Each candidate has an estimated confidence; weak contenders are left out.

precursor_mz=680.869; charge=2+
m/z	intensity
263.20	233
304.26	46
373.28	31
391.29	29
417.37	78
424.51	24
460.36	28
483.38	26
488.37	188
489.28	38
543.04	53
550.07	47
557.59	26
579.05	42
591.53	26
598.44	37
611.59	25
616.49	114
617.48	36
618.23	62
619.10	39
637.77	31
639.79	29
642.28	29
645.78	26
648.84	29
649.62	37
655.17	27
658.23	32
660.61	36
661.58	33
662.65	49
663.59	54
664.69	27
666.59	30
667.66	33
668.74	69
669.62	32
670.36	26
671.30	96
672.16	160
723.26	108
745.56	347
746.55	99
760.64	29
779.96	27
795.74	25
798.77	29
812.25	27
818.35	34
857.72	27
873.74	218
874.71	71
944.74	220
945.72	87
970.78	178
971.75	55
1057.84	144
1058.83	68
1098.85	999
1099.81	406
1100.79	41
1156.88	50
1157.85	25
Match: GM[+15.9949]VLAKPGSIQPF
Certainty: confident, 99%
Lower-ranked matches: nothing close
Mods: oxidation on M2
Elemental formula: C62H101N15O17S
Bond coverage: 9 of 12
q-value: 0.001
Neutral mass: 1359.723 Da
Cleavage: one end was not made by the enzyme
Residues the ladder does not order: G1-M2, P7-G8, P12-F13
Peak identities: 263.20 = y2 | 391.29 = y3 | 591.53 = y5 | 745.56 = y7 | 873.74 = y8 | 944.74 = y9 | 1057.84 = y10 | 1156.88 = y11 | 579.05 = y11++ | 304.26 = b3 | 417.37 = b4 | 488.37 = b5 | 616.49 = b6 | 857.72 = b9 | 970.78 = b10 | 1098.85 = b11 | 460.36 = a5 | 672.16 = parent-H2O++ | 489.28 = b5 isotope | 617.48 = b6 isotope | 746.55 = y7 isotope | 874.71 = y8 isotope | 945.72 = y9 isotope | 971.75 = b10 isotope | 1058.83 = y10 isotope | 1099.81 = b11 isotope | 1157.85 = y11 isotope

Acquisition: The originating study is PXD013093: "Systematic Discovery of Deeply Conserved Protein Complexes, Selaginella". The biological material was derived from Selaginella moellendorffii. The sample: run type: fraction series; material: green tissue; extract: native protein extract, size exclusion chromatography; fraction: SEC fraction 23. Protease for the digest: trypsin. Mass spectrometer used: Orbitrap Fusion Lumos. Fragment tolerance: 0.5 m/z.